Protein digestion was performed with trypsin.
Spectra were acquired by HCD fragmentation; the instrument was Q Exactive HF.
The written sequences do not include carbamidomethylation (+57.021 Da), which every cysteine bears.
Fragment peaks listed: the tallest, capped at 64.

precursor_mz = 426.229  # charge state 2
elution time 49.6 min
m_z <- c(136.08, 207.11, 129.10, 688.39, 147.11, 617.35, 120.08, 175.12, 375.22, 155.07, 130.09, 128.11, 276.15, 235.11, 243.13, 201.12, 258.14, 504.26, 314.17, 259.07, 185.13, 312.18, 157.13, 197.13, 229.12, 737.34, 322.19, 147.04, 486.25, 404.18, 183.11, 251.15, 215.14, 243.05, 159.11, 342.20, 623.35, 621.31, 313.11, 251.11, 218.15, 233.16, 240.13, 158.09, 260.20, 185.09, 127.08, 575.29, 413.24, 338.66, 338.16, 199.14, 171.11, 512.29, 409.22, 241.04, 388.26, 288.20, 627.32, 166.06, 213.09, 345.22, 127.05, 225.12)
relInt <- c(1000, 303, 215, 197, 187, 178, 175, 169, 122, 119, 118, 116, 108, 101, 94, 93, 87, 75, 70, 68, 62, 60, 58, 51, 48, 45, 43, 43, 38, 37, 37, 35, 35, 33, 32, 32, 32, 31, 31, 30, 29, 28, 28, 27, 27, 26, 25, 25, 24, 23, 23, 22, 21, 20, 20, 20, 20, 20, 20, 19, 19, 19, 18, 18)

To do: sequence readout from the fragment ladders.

The 2+ precursor ion, m/z 426.229, has neutral mass 850.443 Da.

The y ladder begins at 19.018 (water plus a proton) and is read from the C-terminus:
y1 147.11: +128.09 = K
y2 260.20: +113.09 = L/I
y3 375.22: +115.02 = D
y4 504.26: +129.04 = E
y5 617.35: +113.09 = L/I
y6 688.39: +71.04 = A
Between the last y ion and the whole peptide (MH+): 163.06 = Y

Sequence matched: YAIEDLK (theoretical mass 850.444 Da). The masses do not tell L from I, so that choice is not read from the ladders.

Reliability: 0.98
Annotated peaks:
147.11  y1 +K
260.20  y2 +L
375.22  y3 +D
504.26  y4 +E
617.35  y5 +I
688.39  y6 +A
235.11  b2 +YA
129.10  y1-18
130.09  y1-17
486.25  y4-18
207.11  a2
157.13  AI-28 internal
185.13  AI internal
201.12  DL-28 internal
215.14  IE-28 internal
225.12  IE-18 internal
229.12  DL internal
243.13  IE internal
314.17  AIE internal
136.08  imm Y